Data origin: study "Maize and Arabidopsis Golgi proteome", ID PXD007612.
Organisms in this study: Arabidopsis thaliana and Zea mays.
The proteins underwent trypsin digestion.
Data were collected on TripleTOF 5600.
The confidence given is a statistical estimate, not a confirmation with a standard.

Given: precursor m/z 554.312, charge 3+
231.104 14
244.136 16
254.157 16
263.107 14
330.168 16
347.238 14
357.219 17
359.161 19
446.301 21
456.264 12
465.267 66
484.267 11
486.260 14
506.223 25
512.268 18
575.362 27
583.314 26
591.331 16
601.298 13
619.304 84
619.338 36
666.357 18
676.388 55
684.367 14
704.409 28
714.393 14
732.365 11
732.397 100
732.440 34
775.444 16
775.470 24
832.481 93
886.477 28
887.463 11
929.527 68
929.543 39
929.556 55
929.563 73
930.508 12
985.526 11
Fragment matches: 347.238 = y3 +TVK; 446.301 = y4 +V; 575.362 = y5 +E; 676.388 = y6 +T; 775.444 = y7 +V; 832.481 = y8 +G; 929.527 = y9 +P; 465.267 = y9^2; 244.136 = b2 +KD; 359.161 = b3 +D; 506.223 = b4 +F; 619.304 = b5 +L; 732.397 = b6 +L; 886.477 = b8 +PG; 985.526 = b9 +V; 456.264 = y9-H2O^2; 601.298 = b5-H2O; 714.393 = b6-H2O; 484.267 = b9-H2O^2; 704.409 = a6; 263.107 = internal DF; 330.168 = internal VTE; 583.314 = internal PGVTEV
Ranking:
#1 KDDFLLPGVTEVTVK (0.99)
Mods: none; Theoretical neutral mass: 1659.9083 Da; Neutral mass: 1659.914 Da; Order not fixed by the main ion series: K1-D2, T13-K15